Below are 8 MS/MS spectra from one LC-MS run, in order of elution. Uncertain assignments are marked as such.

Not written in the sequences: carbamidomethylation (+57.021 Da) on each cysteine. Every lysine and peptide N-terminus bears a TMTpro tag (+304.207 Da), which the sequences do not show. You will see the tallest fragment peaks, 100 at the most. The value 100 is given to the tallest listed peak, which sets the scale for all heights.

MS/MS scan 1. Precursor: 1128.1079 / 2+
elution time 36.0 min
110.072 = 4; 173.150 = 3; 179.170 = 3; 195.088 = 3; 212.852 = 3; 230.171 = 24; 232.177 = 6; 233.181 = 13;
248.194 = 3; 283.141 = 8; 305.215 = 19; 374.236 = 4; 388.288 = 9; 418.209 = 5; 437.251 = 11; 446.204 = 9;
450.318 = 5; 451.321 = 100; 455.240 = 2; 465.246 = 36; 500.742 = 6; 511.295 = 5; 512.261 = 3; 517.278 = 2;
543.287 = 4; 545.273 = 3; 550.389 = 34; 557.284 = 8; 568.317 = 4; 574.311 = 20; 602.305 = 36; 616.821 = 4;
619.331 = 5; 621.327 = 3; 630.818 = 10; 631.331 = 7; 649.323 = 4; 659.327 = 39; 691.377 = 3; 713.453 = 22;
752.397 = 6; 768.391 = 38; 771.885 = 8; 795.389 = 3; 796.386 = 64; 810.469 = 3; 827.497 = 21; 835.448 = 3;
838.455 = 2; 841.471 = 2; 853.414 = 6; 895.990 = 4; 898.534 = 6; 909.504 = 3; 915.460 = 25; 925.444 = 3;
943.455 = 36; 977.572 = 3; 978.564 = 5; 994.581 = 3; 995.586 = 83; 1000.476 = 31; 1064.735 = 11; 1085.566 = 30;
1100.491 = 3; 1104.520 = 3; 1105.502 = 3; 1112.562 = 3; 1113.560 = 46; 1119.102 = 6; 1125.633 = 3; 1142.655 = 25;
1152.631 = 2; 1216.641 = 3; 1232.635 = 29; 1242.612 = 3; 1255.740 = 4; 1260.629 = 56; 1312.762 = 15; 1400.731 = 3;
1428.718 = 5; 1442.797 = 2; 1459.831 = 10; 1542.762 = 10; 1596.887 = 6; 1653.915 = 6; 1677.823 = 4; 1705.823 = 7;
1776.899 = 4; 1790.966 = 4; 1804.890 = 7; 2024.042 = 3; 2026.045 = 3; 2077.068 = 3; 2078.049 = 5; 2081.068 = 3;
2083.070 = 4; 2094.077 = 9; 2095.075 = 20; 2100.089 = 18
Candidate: CHGHFGLFPANYVK (very high, 99%)
Modifications: only the fixed ones
Bond coverage: 13 of 13
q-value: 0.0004
Fragment ions: imm H at 110.07, int. HG at 195.09, int. PAN at 283.14, intact tag at 305.22, a1 at 437.25, int. PANY at 446.20, y1 at 451.32, int. HFGL at 455.24, b1 at 465.25, int. PANYV at 545.27, y2 at 550.39, b7++ at 557.28, a2 at 574.31, b2 at 602.31, b8++ at 630.82, a3 at 631.33, b3 at 659.33, y3 at 713.45, a4 at 768.39, b11++ at 771.89, b4 at 796.39, y4-NH3 at 810.47, y4 at 827.50, b12++ at 853.41, y13++ at 895.99, y5 at 898.53, a5 at 915.46, b5-H2O at 925.44, b5 at 943.46, y6-NH3 at 978.56, y6 at 995.59, b6 at 1000.48, a7 at 1085.57, b7 at 1113.56, prec-H2O++ at 1119.10, y7-NH3 at 1125.63, y7 at 1142.66, a8 at 1232.64, b8-H2O at 1242.61, y8 at 1255.74, b8 at 1260.63, y9 at 1312.76, a10 at 1400.73, b10 at 1428.72, y10-NH3 at 1442.80, y10 at 1459.83, b11 at 1542.76, y11 at 1596.89, y12 at 1653.92, a12 at 1677.82, b12 at 1705.82, a13 at 1776.90, y13 at 1790.97, b13 at 1804.89

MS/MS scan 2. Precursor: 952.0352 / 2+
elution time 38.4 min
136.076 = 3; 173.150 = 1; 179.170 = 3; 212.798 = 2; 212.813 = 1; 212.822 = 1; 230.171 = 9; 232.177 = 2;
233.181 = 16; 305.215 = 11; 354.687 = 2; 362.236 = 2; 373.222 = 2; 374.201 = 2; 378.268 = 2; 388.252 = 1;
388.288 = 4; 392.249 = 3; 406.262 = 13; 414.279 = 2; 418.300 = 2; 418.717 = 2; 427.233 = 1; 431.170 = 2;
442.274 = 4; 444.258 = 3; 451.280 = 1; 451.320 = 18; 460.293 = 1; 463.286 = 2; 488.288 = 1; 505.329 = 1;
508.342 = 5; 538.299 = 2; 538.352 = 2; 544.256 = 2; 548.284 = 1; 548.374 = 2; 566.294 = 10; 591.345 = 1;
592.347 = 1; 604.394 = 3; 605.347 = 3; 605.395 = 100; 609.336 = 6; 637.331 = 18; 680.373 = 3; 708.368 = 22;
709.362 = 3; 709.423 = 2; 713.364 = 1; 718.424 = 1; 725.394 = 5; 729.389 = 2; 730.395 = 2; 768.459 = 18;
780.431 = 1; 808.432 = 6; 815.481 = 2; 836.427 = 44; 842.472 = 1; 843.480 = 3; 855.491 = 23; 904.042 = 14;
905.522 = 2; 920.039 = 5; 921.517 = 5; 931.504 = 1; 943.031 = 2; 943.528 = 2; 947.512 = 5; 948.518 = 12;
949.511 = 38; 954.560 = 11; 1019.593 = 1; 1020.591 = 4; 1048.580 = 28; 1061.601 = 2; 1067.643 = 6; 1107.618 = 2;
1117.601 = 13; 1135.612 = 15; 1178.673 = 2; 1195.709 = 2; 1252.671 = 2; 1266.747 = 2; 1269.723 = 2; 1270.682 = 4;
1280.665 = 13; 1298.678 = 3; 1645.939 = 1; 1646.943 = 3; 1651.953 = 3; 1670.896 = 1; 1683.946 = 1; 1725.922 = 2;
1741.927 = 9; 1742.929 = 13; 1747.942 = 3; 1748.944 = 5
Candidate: TCAAQLVSYPGK (very high, 99%)
Modifications: only the fixed ones
Bond coverage: 11 of 11
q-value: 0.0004
Fragment ions: imm Y at 136.08, intact tag at 305.22, a1 at 378.27, b1 at 406.26, int. CAAQ at 431.17, y1 at 451.32, y2 at 508.34, a2 at 538.30, b2-H2O at 548.28, b2 at 566.29, y3 at 605.40, a3 at 609.34, b3 at 637.33, a4 at 680.37, b4 at 708.37, y4 at 768.46, a5 at 808.43, b5 at 836.43, y5 at 855.49, a6 at 921.52, b6-H2O at 931.50, prec-H2O++ at 943.03, prec-NH3++ at 943.53, b6 at 949.51, y6 at 954.56, a7 at 1020.59, b7 at 1048.58, y7 at 1067.64, a8 at 1107.62, b8-H2O at 1117.60, b8 at 1135.61, y8-NH3 at 1178.67, y8 at 1195.71, y9 at 1266.75, a9 at 1270.68, b9-H2O at 1280.67, b9 at 1298.68

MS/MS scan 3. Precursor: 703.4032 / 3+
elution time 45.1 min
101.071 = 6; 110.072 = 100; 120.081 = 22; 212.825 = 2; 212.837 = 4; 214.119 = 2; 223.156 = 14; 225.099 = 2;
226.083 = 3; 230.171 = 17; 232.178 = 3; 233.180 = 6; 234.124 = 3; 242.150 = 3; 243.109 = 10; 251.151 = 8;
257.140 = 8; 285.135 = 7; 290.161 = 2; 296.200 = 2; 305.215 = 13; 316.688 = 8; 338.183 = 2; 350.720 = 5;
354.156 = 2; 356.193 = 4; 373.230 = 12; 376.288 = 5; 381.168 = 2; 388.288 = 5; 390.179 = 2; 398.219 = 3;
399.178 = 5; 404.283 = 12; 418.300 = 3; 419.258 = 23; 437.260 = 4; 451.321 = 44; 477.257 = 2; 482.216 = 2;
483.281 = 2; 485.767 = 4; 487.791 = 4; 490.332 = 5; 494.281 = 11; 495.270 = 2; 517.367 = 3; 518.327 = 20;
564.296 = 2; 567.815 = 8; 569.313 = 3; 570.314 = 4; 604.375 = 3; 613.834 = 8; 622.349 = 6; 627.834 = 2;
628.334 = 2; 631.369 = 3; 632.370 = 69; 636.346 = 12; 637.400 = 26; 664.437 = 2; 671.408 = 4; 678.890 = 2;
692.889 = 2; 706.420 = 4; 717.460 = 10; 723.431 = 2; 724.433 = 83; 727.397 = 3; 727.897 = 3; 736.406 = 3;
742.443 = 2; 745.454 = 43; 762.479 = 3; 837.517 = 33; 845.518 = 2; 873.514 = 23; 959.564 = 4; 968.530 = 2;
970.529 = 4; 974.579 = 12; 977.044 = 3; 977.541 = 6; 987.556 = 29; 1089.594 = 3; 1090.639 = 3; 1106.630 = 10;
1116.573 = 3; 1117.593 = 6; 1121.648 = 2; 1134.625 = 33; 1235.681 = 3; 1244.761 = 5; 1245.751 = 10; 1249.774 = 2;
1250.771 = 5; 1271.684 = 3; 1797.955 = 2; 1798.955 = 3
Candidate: NVNIQNFHISWK (very high, 99%)
Modifications: only the fixed ones
Bond coverage: 11 of 11
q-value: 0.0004
Fragment ions: imm Q at 101.07, imm H at 110.07, imm F at 120.08, int. VN at 214.12, int. HI-CO at 223.16, int. IQ at 242.15, int. QN at 243.11, int. HI at 251.15, int. FH-CO at 257.14, int. FH at 285.14, intact tag at 305.22, int. HIS at 338.18, int. NIQ at 356.19, int. QNF at 390.18, int. FHI at 398.22, int. NFH at 399.18, b1 at 419.26, y1 at 451.32, y5++ at 487.79, a2 at 490.33, b2 at 518.33, a3 at 604.38, b8-NH3++ at 627.83, b8-NH3++ isotope at 628.33, b3 at 632.37, b8++ at 636.35, y2 at 637.40, b9++ at 692.89, y3-H2O at 706.42, a4 at 717.46, y3 at 724.43, b10-H2O++ at 727.40, b10-NH3++ at 727.90, b10++ at 736.41, b4 at 745.45, y4 at 837.52, a5 at 845.52, b5 at 873.51, a6 at 959.56, b6-NH3 at 970.53, y5 at 974.58, b6 at 987.56, a7 at 1106.63, b7-NH3 at 1117.59, y6 at 1121.65, b7 at 1134.63, y7 at 1235.68, b8 at 1271.68

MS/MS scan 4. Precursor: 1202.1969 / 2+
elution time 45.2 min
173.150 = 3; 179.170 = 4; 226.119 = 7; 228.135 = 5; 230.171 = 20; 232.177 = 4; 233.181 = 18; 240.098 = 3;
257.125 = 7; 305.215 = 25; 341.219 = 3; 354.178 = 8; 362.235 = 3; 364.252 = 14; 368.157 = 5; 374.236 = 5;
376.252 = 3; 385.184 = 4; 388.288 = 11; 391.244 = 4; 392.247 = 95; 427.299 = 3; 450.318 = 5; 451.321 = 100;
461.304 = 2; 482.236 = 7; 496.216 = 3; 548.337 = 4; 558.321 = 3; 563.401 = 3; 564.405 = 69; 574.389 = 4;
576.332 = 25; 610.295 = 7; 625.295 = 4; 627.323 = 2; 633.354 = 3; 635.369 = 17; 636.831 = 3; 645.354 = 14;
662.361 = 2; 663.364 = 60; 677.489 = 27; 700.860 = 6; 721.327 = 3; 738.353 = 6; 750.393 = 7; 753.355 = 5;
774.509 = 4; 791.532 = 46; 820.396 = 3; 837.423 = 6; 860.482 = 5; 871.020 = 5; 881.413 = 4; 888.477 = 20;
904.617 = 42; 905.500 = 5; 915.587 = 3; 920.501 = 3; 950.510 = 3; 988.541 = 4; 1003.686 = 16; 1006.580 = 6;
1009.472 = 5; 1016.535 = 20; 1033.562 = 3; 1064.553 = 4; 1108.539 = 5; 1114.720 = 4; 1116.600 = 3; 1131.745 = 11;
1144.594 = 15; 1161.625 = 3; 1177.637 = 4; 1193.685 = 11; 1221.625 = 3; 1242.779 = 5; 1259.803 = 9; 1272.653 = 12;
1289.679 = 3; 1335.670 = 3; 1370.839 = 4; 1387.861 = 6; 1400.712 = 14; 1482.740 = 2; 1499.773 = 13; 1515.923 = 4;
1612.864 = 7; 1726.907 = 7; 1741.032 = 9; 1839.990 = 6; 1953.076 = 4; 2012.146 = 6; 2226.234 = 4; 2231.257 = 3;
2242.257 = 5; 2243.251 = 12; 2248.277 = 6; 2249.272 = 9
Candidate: SPSSPQQQQQVLNILK (very high, 99%)
Modifications: only the fixed ones
Bond coverage: 13 of 15
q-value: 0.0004
Fragment ions: int. PQ at 226.12, int. QV at 228.14, int. QQ at 257.13, intact tag at 305.22, int. QVL at 341.22, int. PQQ at 354.18, a1 at 364.25, int. QQQ at 385.18, b1 at 392.25, y1 at 451.32, a2 at 461.30, int. PQQQ at 482.24, a3 at 548.34, b3-H2O at 558.32, y2 at 564.41, b3 at 576.33, int. PQQQQ at 610.30, int. PSSPQQ at 625.30, a4 at 635.37, b4-H2O at 645.35, b4 at 663.36, y3 at 677.49, int. PQQQQQ at 738.35, y4-NH3 at 774.51, y4 at 791.53, a6 at 860.48, y12++ at 871.02, b6 at 888.48, y5 at 904.62, a7 at 988.54, y6 at 1003.69, y15++ at 1006.58, b7 at 1016.54, y7-NH3 at 1114.72, a8 at 1116.60, y7 at 1131.75, b8 at 1144.59, prec-NH3++ at 1193.69, y8-NH3 at 1242.78, y8 at 1259.80, b9 at 1272.65, y9-NH3 at 1370.84, y9 at 1387.86, b10 at 1400.71, b11 at 1499.77, y10 at 1515.92, b12 at 1612.86, b13 at 1726.91, y12 at 1741.03, b14 at 1839.99, b15 at 1953.08, y15 at 2012.15

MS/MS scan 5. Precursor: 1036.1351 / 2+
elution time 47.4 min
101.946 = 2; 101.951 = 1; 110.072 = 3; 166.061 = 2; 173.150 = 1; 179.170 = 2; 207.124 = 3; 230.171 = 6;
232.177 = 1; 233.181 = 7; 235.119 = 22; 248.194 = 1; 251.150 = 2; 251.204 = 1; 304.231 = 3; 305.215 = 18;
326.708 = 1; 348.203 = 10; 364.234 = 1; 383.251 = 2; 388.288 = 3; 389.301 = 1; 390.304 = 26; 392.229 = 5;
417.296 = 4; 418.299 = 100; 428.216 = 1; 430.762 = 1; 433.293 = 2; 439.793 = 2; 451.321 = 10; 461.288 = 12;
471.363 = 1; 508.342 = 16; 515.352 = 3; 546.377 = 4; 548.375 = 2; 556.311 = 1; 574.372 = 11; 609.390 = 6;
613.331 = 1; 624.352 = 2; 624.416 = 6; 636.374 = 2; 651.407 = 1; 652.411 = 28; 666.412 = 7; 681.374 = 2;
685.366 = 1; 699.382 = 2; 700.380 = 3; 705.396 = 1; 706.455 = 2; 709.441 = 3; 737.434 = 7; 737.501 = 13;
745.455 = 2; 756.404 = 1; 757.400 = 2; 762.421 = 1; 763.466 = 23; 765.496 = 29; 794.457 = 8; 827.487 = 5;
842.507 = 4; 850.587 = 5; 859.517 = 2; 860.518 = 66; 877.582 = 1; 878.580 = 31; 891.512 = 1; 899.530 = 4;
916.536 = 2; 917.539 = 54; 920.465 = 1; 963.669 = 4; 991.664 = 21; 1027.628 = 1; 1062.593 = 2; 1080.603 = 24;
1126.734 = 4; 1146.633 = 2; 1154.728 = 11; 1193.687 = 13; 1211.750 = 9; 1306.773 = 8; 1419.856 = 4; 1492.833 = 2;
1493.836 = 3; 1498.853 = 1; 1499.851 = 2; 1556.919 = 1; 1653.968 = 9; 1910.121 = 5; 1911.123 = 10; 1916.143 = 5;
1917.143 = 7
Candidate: LPHLLLYGPPGTGK (very high, 99%)
Modifications: only the fixed ones
Bond coverage: 13 of 13
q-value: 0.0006
Fragment ions: imm H at 110.07, int. PH-CO at 207.12, int. PH at 235.12, int. HL at 251.15, intact tag at 305.22, int. PHL at 348.20, int. HLL at 364.23, a1 at 390.30, b1 at 418.30, y1 at 451.32, int. PHLL at 461.29, y2 at 508.34, b2 at 515.35, int. PHLLL at 574.37, y3 at 609.39, a3 at 624.42, b3 at 652.41, y4 at 666.41, int. PHLLLY at 737.43, a4 at 737.50, y5-H2O at 745.46, y5 at 763.47, b4 at 765.50, y13++ at 827.49, y6-H2O at 842.51, a5 at 850.59, y6 at 860.52, b5 at 878.58, y7-H2O at 899.53, y7 at 917.54, a6 at 963.67, b6 at 991.66, prec-NH3++ at 1027.63, y8-H2O at 1062.59, y8 at 1080.60, a7 at 1126.73, b7 at 1154.73, y9 at 1193.69, b8 at 1211.75, y10 at 1306.77, y11 at 1419.86, y12 at 1556.92, y13 at 1653.97

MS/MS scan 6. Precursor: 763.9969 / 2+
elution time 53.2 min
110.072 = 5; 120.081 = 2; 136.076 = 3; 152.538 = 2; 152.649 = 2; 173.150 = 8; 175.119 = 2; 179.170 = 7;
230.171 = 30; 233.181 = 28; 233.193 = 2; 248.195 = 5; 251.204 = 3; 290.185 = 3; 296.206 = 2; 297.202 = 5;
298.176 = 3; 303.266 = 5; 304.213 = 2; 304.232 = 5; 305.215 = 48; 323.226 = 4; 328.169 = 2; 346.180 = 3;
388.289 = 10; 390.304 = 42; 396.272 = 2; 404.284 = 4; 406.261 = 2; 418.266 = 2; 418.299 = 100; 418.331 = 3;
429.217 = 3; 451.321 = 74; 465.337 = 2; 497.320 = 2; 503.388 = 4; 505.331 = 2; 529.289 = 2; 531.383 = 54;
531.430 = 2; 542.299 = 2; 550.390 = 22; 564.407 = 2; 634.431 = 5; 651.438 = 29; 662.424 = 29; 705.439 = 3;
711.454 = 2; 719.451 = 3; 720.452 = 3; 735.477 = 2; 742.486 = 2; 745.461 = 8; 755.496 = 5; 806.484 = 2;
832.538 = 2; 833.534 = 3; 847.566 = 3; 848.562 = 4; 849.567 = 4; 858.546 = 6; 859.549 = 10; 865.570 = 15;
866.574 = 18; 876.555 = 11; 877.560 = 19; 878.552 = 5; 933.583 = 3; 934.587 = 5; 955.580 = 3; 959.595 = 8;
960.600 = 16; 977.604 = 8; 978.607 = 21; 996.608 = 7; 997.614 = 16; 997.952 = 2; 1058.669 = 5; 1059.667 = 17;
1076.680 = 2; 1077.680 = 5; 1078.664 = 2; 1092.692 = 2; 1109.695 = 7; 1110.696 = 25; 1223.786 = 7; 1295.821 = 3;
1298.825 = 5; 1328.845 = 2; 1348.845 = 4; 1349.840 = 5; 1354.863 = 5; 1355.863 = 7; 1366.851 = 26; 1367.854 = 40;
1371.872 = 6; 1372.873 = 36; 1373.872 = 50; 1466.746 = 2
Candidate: ILMTLTVK (high, 95%)
Modifications: only the fixed ones
Bond coverage: 6 of 7
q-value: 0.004
Fragment ions: intact tag at 305.22, int. LMT-H2O at 328.17, int. LMT at 346.18, a1 at 390.30, b1 at 418.30, y1 at 451.32, a2 at 503.39, b2 at 531.38, y2 at 550.39, a3 at 634.43, y3 at 651.44, b3 at 662.42, b4-H2O at 745.46, y5-H2O at 847.57, a5 at 848.56, b5-H2O at 858.55, y5 at 865.57, b5 at 876.56, b6-H2O at 959.60, b6 at 977.60, y6-H2O at 978.61, y6 at 996.61, b7-H2O at 1058.67, b7 at 1076.68, y7 at 1109.70

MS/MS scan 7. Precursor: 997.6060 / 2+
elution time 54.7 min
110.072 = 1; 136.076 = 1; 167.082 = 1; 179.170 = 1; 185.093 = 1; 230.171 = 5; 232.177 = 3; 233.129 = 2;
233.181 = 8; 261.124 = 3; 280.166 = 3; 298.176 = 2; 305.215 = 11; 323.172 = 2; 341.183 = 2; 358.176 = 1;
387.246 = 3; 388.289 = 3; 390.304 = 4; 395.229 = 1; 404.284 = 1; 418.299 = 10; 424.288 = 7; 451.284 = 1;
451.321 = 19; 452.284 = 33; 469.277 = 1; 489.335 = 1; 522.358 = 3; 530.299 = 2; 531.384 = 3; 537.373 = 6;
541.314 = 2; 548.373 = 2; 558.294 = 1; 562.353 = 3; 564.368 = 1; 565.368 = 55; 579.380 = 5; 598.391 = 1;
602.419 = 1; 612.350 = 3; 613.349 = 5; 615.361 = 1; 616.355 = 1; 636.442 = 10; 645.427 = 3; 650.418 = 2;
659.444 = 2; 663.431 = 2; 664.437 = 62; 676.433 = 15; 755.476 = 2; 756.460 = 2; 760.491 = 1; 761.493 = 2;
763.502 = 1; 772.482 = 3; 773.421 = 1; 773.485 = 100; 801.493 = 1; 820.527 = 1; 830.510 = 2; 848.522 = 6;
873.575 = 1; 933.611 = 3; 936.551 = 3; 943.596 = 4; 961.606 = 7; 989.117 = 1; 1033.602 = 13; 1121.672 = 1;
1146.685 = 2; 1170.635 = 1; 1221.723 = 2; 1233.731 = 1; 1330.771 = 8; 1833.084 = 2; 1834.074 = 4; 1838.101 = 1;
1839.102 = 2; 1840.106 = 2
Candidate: IIETLTQQLQAK (low, 50%); or something unlisted (low, 50%)
Fragment ions: intact tag at 305.22, a1 at 390.30, b1 at 418.30, y1 at 451.32, y2 at 522.36, b2 at 531.38, y3 at 650.42, y4 at 763.50

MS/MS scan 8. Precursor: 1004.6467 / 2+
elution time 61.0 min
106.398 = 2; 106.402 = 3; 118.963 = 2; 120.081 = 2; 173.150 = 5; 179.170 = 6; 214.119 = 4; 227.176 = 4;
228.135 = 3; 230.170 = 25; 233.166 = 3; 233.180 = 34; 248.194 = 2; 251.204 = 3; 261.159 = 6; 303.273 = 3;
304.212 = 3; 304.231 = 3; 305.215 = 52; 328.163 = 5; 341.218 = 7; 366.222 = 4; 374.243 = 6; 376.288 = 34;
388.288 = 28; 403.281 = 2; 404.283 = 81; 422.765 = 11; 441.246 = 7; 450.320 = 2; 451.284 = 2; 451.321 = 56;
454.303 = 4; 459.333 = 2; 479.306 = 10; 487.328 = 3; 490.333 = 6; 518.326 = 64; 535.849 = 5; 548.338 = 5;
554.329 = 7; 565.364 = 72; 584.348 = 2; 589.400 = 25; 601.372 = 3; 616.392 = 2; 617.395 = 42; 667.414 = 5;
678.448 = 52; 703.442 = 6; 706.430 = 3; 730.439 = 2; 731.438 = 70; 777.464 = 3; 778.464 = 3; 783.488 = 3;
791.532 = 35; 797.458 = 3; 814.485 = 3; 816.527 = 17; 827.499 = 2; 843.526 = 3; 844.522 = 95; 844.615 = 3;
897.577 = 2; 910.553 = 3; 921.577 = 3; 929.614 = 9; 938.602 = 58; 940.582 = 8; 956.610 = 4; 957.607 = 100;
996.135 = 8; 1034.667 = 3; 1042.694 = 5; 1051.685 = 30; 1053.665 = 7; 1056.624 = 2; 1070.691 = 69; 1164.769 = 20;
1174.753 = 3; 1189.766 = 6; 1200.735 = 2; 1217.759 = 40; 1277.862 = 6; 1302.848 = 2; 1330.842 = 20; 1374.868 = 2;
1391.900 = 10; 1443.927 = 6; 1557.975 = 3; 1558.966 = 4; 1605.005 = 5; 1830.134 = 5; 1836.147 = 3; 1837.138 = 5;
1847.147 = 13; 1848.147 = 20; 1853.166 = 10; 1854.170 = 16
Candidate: VNVNLLIFLLNK (very high, 99%)
Modifications: only the fixed ones
Bond coverage: 11 of 11
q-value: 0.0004
Fragment ions: imm F at 120.08, int. NV at 214.12, int. LL at 227.18, int. NL at 228.14, int. IF-CO at 233.17, int. IF at 261.16, intact tag at 305.22, int. NVN at 328.16, int. NLL at 341.22, int. LIF at 374.24, a1 at 376.29, b1 at 404.28, int. NVNL at 441.25, y1 at 451.32, int. NLLI at 454.30, int. LLIF at 487.33, a2 at 490.33, b2 at 518.33, y2-NH3 at 548.34, y2 at 565.36, a3 at 589.40, b3 at 617.40, y3 at 678.45, a4 at 703.44, b4 at 731.44, y4 at 791.53, a5 at 816.53, b5-NH3 at 827.50, b5 at 844.52, y5-NH3 at 921.58, a6 at 929.61, y5 at 938.60, b6-NH3 at 940.58, b6 at 957.61, prec-NH3++ at 996.14, y6-NH3 at 1034.67, a7 at 1042.69, y6 at 1051.69, b7-NH3 at 1053.67, b7 at 1070.69, y7 at 1164.77, a8 at 1189.77, b8-NH3 at 1200.74, b8 at 1217.76, y8 at 1277.86, a9 at 1302.85, b9 at 1330.84, y9-NH3 at 1374.87, y9 at 1391.90, b10 at 1443.93, b11 at 1557.98, b11 isotope at 1558.97, y11 at 1605.01

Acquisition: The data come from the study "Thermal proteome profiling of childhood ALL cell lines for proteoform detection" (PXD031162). The sample is from Homo sapiens. Thermal proteome profiling of 20 childhood B cell precursor acute lymphoblastic leukemia cell lines was used to detect functional proteoform groups from peptide melting curves and to link proteoform thermal stability to drug sensitivity. Each TMTpro 16-plex set combines eight heating temperatures (41–63 °C) of two cell lines and was deeply fractionated by HiRIEF before LC-MS/MS. Sample conditions: material: cells; health: childhood B cell precursor acute lymphoblastic leukemia; extract: soluble protein after heat treatment; fraction: 56. The protease used was trypsin. MS instrument: Q Exactive HF | fragmentation: HCD.